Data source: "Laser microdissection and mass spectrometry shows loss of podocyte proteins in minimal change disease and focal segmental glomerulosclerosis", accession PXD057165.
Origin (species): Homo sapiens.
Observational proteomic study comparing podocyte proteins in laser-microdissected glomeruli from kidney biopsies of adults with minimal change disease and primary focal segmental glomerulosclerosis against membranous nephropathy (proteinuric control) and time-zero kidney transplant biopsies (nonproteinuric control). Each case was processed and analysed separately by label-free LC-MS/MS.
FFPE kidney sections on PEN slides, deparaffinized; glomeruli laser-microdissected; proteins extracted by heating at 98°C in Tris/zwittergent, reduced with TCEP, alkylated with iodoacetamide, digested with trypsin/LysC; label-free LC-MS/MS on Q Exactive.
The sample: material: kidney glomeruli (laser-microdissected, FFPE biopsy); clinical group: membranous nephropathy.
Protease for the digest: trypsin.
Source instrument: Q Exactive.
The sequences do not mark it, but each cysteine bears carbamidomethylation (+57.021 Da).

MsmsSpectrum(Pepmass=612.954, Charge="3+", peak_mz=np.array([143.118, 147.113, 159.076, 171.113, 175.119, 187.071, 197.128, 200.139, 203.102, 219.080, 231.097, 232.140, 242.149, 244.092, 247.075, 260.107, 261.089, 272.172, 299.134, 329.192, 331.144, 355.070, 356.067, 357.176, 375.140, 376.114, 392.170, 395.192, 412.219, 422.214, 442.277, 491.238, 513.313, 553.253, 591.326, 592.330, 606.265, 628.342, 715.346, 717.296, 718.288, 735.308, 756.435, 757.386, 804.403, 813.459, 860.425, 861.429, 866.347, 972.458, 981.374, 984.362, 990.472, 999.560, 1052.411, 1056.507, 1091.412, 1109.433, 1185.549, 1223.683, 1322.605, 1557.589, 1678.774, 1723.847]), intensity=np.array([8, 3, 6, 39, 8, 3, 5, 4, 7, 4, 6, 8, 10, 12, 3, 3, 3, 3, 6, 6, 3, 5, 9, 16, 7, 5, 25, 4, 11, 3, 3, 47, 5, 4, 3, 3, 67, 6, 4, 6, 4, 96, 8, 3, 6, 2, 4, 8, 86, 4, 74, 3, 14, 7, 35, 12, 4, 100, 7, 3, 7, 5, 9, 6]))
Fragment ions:
y1 175.12
y2 272.17
y3 329.19
y4 442.28
y5 513.31
y6 628.34
y7 757.39
y12 1056.51
y13 1185.55
y14 1322.61
y18 1678.77
b2 159.08
y11-H2O^2 491.24
Top hit: SAGDALHEGGGGAEDALGPR
Match confidence: probable
Calculated monoisotopic mass: 1835.8398 Da
Share of listed intensity explained: 14%
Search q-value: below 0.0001
Protein's organism: Homo sapiens